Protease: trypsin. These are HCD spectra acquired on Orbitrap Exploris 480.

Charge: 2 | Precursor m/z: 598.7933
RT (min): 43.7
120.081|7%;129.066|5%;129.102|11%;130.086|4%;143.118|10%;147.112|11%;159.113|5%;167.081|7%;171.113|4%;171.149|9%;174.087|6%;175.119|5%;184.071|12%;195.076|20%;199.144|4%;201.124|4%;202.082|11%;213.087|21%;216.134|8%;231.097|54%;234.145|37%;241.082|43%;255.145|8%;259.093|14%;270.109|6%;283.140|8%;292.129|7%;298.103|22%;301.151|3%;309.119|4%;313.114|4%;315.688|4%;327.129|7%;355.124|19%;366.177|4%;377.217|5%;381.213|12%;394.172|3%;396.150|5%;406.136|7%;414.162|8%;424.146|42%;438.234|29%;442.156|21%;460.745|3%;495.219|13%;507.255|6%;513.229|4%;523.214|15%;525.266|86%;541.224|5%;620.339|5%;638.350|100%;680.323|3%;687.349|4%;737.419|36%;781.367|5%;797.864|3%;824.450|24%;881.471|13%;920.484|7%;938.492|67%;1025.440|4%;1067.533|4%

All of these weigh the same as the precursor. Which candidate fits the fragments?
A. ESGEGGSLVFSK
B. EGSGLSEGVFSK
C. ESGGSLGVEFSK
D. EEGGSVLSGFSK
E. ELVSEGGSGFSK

Answer: D
Matching b and y ions: 5 for A, 4 for B, 4 for C, 12 for D and 6 for E.

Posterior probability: 0.99
Explained peaks: 120.081 [immonium F], 129.102 [y1-18], 130.086 [y1-17], 147.112 [y1], 184.071 [int GGS-18], 201.124 [int LS], 202.082 [int GGS], 216.134 [y2-18], 231.097 [a2], 234.145 [y2], 241.082 [b2-18], 259.093 [b2], 292.129 [int SGF], 298.103 [b3-18], 301.151 [int GGSV], 355.124 [b4-18], 381.213 [y3], 438.234 [y4], 442.156 [b5-18], 460.745 [y10-18^2], 507.255 [y5-18], 525.266 [y5], 541.224 [b6-18], 620.339 [y6-18], 638.350 [y6], 737.419 [y7], 824.450 [y8], 881.471 [y9], 920.484 [y10-18], 938.492 [y10], 1067.533 [y11]